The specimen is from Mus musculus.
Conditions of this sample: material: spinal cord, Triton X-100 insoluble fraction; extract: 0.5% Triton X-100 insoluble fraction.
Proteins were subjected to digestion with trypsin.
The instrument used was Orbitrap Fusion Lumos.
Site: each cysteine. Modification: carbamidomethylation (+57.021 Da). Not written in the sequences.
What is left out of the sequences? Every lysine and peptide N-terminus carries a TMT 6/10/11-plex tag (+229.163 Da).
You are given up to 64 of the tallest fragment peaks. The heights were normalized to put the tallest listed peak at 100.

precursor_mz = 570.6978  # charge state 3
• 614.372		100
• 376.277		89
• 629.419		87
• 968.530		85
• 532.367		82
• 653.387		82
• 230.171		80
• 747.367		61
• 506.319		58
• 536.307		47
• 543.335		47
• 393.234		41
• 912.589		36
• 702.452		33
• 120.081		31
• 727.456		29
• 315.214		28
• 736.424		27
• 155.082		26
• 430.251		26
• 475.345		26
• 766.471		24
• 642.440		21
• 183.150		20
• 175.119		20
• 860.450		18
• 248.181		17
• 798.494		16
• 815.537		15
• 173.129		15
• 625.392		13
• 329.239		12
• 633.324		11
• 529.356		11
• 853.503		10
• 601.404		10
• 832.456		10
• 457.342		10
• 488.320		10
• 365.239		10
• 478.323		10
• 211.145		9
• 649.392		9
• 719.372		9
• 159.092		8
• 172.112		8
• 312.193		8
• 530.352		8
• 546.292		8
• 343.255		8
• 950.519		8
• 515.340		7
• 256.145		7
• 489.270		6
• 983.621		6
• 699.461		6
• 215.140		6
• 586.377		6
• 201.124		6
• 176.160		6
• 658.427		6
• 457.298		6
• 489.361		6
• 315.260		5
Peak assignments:
175.119 y1
488.320 y4
601.404 y5
702.452 y6
815.537 y7
912.589 y8
983.621 y9
430.251 b2
543.335 b3
614.372 b4
727.456 b5
798.494 b6
515.340 a3
586.377 a4
699.461 a5
312.193 PLT internal
230.171 cleaved tag
Proposed sequence: AEIAIAPLTITLVR
Probability: 0.99
Mods: only the fixed ones
Monoisotopic mass: 1709.0654 Da
Mass error: +3.6 ppm
Intensity explained: 29%
Backbone bonds with an ion: 10 of 13
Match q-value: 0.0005
Order not fixed by the main ion series: A1-E2, T11-V13